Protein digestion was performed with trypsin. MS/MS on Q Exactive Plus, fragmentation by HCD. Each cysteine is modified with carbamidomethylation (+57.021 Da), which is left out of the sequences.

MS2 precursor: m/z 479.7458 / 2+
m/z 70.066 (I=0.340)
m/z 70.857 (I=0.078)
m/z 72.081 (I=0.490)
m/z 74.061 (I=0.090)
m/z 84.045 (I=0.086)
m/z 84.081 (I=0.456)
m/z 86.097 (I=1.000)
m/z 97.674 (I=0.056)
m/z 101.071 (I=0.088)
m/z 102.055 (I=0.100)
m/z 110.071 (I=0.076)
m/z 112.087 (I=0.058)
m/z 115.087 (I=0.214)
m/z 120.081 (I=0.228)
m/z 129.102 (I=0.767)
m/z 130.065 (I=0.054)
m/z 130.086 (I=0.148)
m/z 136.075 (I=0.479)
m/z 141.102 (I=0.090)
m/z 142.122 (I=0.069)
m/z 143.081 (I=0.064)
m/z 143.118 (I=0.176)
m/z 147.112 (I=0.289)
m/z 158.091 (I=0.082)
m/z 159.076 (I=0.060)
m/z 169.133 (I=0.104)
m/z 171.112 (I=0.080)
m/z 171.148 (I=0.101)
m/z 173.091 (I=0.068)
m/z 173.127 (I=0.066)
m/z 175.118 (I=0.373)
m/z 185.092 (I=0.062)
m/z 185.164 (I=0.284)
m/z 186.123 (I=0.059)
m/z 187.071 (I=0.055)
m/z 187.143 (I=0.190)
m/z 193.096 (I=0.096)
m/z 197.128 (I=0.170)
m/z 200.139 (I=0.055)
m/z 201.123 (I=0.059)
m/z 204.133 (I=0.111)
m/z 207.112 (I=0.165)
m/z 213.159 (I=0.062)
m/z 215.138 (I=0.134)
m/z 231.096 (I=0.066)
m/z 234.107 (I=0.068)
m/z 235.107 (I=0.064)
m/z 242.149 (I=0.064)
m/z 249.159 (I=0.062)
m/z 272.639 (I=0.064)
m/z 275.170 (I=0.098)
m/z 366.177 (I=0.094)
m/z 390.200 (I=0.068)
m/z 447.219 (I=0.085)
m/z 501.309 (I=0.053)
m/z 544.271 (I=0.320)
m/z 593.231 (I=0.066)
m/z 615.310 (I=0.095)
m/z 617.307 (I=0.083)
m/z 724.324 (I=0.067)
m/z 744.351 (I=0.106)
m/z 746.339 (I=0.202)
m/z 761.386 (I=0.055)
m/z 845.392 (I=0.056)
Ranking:
  LTEAPGN[Deamidated]GAK	0.98
Mods: deamidation on N7
Molecular formula: C40H67N11O16
Theoretical neutral mass: 957.4767 Da
Mass error: +0.3 ppm
Share of listed intensity explained: 49%
Measured neutral mass: 957.477 Da
Residues whose order the peaks leave open: G8-A9
Annotated peaks: 70.066 [immonium P] | 74.061 [immonium T] | 84.045 [immonium E-H2O] | 84.081 [immonium K-NH3] | 86.097 [immonium L/I] | 102.055 [immonium E] | 129.102 [y1-H2O] | 130.086 [y1-NH3] | 147.112 [y1] | 187.143 [a2] | 197.128 [b2-H2O] | 200.139 [y2-H2O] | 201.123 [y2-NH3] | 215.138 [b2] | 272.639 [y6^2] | 275.170 [y3] | 390.200 [y4] | 447.219 [y5] | 544.271 [y6] | 615.310 [y7] | 744.351 [y8] | 845.392 [y9]